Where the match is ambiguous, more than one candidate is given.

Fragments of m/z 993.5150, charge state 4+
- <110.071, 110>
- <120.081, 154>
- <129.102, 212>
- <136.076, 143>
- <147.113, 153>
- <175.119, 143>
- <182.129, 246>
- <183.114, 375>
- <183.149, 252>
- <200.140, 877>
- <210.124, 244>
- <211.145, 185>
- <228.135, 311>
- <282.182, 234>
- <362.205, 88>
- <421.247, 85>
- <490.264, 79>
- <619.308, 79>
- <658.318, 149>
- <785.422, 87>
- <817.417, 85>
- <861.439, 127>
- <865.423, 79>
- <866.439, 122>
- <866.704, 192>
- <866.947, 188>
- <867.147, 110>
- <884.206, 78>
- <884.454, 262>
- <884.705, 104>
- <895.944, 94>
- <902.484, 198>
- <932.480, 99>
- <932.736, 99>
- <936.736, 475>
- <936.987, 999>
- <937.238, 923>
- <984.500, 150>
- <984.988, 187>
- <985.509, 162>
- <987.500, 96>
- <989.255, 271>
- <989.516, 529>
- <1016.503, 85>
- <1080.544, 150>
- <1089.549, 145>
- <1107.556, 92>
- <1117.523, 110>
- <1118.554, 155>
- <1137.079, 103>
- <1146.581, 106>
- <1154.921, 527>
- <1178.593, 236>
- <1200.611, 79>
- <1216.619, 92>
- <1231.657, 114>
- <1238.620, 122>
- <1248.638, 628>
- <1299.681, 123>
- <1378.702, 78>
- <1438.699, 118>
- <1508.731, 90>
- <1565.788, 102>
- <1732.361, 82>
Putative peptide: QVPIAPVHLSSEDGGDRLSTHELTSLLEKELEQSQK
Confidence in the match: very likely
Runners-up: none
PTMs: none; Error: +0.6 ppm; Intensity explained: 61%; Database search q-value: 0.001; From protein: Myosin phosphatase Rho-interacting protein (MPRIP, Q6WCQ1); Location: 653-688; Species: Homo sapiens; Neutral mass: 3970.031 Da; Residues the ladder does not order: Q1-V2, P3-I4, P6-V7, H8-L9, S10-D13, G14-L26, S34-Q35
Interpreted peaks:
147.11	y1
362.21	y3
490.26	y4
619.31	y5
861.44	y7
989.52	y8
1118.55	y9
1231.66	y10
1299.68	y23(2+)
1508.73	y27(2+)
1089.55	y29(3+)
1154.92	y31(3+)
1178.59	y32(3+)
1248.64	y34(3+)
936.74	y34(4+)
228.14	b2
1080.54	b30(3+)
129.10	y1-H2O
210.12	b2-H2O
421.25	b4-NH3
1732.36	b32-H2O(2+)
200.14	a2
989.26	p-NH3(4+)
282.18	int(PIA)
110.07	immonium H
936.99	y34(4+)+i
937.24	y34(4+)+2i

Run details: organism=Homo sapiens. Conditions of this sample: material: integrin adhesion complexes from keratinocytes; time: 72 h culture; extract: DTBP-crosslinked integrin adhesion complex isolation, in-gel trypsin digestion. Cleaved with trypsin. The measurements were made on Q Exactive HF.